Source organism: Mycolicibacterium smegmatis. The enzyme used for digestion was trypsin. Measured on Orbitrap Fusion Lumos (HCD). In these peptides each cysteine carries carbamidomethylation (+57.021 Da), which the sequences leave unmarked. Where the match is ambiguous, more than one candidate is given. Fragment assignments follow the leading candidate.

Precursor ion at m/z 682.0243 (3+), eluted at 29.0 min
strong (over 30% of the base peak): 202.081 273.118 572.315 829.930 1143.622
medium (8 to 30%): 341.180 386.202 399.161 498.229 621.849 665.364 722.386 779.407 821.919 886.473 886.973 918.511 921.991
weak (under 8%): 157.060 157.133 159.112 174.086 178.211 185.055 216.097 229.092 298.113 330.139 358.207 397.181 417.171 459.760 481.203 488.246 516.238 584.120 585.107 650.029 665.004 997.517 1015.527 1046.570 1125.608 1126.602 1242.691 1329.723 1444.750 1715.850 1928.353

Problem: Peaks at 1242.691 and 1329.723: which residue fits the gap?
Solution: The two peaks differ by 87.032; this matches serine (S), residue mass 87.032.

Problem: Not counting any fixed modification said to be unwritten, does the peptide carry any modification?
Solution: No, none.

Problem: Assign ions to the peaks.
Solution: 1143.622 y11+, 273.118 b3+, 829.930 y16++, 572.315 y11++, 202.081 b2+, 886.973 y17++ isotope, 779.407 y15++, 886.473 y17++, 918.511 y8+, 341.180 SVPG internal, 722.386 y14++, 921.991 y18++, 665.364 y13++, 621.849 y12++, 386.202 b4+, 358.207 a4+, 417.171 TNNS internal, 1046.570 y10+, 459.760 y8++, 216.097 TN internal, 1126.602 y11-NH3+, 229.092 NN internal, 185.055 b2-NH3+, 1242.691 y12+, 330.139 TNN internal, 174.086 a2+, 1329.723 y13+, 1125.608 y11-H2O+

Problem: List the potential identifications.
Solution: SNAITNNSVPGAPNRVSFAK
Posterior probability: 99%

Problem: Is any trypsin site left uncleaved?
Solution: After R15; 1 in total.

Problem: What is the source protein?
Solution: DNA-directed RNA polymerase subunit beta (rpoB, P60281), residues 15 to 34.

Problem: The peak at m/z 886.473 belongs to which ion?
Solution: m/z 886.473 represents y17++, namely the last 17 residues (ITNNSVPGAPNRVSFAK), charge 2+.

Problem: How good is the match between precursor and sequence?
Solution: The calculated m/z comes out at 682.0239, for an error of +0.6 ppm.